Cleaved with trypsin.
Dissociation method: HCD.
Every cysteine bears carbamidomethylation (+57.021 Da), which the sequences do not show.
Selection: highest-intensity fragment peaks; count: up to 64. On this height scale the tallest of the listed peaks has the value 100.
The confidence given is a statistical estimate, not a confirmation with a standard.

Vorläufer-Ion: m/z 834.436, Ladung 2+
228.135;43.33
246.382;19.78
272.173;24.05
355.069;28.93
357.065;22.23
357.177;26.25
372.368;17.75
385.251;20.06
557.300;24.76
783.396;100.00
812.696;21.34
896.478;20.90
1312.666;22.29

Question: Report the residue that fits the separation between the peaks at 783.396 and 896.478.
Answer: Delta = 113.082; match: leucine or isoleucine (L/I) (residue mass 113.084).

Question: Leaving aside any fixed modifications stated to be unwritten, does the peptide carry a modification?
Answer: Nope.

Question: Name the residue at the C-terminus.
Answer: Arginine [R].

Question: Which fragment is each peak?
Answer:
b2: 228.135
y2: 272.173
b3: 357.177
y3: 385.251
b5: 557.300
y7: 783.396
y8: 896.478

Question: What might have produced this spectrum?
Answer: VQELSSQLPEGDIPR 99%

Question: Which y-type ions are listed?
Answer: y2, y3, y7 and y8.

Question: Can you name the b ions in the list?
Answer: b2, b3 and b5.